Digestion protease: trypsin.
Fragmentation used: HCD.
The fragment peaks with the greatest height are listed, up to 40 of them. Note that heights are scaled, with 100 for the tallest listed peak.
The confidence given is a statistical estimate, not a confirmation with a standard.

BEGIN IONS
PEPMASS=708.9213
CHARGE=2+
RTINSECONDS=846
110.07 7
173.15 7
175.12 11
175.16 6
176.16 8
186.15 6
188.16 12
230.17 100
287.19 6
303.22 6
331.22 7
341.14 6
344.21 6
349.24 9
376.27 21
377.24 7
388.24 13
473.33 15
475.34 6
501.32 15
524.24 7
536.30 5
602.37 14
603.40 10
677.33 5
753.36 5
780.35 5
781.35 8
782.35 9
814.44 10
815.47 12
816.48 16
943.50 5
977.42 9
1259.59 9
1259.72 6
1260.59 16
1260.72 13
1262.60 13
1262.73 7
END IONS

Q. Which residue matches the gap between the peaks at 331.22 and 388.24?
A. The peaks are 57.02 apart, matching glycine (G) with residue mass 57.02.

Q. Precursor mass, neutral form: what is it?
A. Taking the proton mass 1.00728 off the m/z and then multiplying by 2 gives 1415.828 Da.

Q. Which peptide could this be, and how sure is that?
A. [TMT6plex]-TGLTPDQVK[TMT6plex], probability 0.99

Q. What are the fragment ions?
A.
whole tag 230.17
y1 376.27
b3 501.32
a3 473.33
b4 602.37
b2 388.24
y5 815.47
b6 814.44
y3 603.40
b1 331.22
y2 475.34
internal PDQ 341.14
a1 303.22

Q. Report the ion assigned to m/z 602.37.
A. The ion b4 accounts for m/z 602.37: the first 4 residues (TGLT), charge 1+.

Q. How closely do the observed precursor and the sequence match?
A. theoretical_mz=708.9268; error=-7.7 ppm.

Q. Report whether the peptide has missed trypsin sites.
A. The peptide contains none.

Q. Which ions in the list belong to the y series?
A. y1, y2, y3 and y5.